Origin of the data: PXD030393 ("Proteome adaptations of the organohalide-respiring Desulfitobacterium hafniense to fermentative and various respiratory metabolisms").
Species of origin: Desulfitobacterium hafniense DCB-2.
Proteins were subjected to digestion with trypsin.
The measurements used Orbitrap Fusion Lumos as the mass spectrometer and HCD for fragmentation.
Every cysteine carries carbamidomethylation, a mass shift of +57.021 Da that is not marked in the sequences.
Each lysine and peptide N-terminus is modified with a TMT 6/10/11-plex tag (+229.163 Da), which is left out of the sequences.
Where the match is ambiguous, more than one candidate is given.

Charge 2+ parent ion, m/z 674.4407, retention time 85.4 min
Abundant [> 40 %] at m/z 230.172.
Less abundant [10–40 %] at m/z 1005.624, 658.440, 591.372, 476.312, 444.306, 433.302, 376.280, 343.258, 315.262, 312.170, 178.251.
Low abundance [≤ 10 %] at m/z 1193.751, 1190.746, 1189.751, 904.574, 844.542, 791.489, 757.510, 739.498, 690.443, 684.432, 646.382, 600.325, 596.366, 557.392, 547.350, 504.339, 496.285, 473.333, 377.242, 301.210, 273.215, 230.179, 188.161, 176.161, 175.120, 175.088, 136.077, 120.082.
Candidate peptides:
#1 ITLTVSAGK (0.99)
Modified residues: only the fixed ones
Elemental formula: C55[13C]8H112N12[15N]2O17
Precursor mass error: +9.6 ppm
Backbone bonds with an ion: 8 of 8
Protein match: non-specific serine/threonine protein kinase (Dhaf_3844, B8FS72)
Protein's organism: Desulfitobacterium hafniense
Measured neutral mass: 1346.867 Da
Order taken from the database: none
Fragment annotation: 230.17 [whole tag], 315.26 [a1], 343.26 [b1], 376.28 [y1], 433.30 [y2], 444.31 [b2], 504.34 [y3], 557.39 [b3], 591.37 [y4], 658.44 [b4], 690.44 [y5], 739.50 [b5-H2O], 757.51 [b5], 791.49 [y6], 844.54 [b6], 904.57 [y7], 1005.62 [y8]